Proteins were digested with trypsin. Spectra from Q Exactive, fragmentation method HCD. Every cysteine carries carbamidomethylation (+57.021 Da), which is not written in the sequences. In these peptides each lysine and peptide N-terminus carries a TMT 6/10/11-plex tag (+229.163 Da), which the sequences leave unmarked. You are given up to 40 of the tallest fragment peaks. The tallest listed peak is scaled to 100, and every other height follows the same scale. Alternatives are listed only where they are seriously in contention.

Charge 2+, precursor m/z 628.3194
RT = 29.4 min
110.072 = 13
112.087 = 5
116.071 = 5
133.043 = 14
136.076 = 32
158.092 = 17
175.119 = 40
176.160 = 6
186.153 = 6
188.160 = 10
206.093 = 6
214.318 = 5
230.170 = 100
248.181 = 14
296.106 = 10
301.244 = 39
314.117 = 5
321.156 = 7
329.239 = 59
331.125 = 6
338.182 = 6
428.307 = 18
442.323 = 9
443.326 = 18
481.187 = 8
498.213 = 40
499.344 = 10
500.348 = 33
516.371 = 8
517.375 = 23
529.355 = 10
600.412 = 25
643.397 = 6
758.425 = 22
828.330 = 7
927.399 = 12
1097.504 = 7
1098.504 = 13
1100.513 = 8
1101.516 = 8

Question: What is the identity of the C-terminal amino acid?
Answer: Arginine, written R.

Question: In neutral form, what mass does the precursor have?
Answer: Neutral mass = 2 × (m/z − 1.00728) = 1254.624 Da.

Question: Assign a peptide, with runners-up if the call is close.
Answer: VVTNDCYR
Estimated confidence: 0.99

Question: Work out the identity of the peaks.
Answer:
112.09  immonium R-NH3
133.04  immonium C(cam)
136.08  immonium Y
158.09  y1-NH3
175.12  y1
230.17  whole tag
301.24  a1
321.16  y2-NH3
329.24  b1
331.13  internal-TND
338.18  y2
428.31  b2
481.19  y3-NH3
498.21  y3
529.36  b3
643.40  b4
758.43  b5
828.33  y6
927.40  y7

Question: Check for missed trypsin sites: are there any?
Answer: No missed cleavages.

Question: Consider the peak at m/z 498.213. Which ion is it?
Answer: For m/z 498.213, the assignment is y3: the last 3 residues (CYR), charge 1+.